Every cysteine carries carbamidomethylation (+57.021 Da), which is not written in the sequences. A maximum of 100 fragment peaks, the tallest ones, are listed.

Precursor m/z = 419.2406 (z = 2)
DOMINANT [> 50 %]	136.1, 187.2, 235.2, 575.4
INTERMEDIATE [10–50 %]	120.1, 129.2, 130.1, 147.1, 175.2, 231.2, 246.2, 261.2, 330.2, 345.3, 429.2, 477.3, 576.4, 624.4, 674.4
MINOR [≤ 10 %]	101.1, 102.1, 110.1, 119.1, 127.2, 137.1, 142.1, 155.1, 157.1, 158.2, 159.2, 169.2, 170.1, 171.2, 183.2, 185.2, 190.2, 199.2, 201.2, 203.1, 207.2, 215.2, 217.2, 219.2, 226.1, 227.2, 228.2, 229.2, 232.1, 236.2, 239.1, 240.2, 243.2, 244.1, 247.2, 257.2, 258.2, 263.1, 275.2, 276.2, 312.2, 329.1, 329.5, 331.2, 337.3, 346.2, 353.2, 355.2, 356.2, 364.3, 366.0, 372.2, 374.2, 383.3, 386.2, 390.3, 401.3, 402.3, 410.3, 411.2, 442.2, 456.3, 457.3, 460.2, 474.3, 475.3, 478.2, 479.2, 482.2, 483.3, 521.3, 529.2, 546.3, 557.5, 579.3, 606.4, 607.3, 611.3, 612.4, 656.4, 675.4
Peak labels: 147.1 = y(1), 246.2 = y(2), 345.3 = y(3), 474.3 = y(4), 575.4 = y(5), 674.4 = y(6), 263.1 = b(2), 364.3 = b(3), 129.2 = y(1)-H2O, 228.2 = y(2)-H2O, 456.3 = y(4)-H2O, 656.4 = y(6)-H2O, 235.2 = a(2), 576.4 = y(5) isotope, 675.4 = y(6) isotope
Match: YVTEVVK
ID confidence: 0.99
Calculated mass: 836.4644 Da
Bond coverage: 6 of 6
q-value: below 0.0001
Source protein: Precorrin-6y C5,15-methyltransferase (Decarboxylating), CbiE subunit (Nmar_0005, A9A4Z6)
Taxon: Nitrosopumilus maritimus
Measured neutral mass: 836.467 Da
Order taken from the database: none

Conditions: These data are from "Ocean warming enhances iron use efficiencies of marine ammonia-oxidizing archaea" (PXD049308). The sample was obtained from Nitrosopumilus maritimus SCM1. Recorded for this sample: strain: SCM1; material: whole cells; medium: trace metal clean medium with 1 mM ammonia. Proteolytic enzyme: trypsin. Instrument of acquisition: Orbitrap Fusion. Low-resolution MS/MS; allow 0.5 m/z on fragment masses.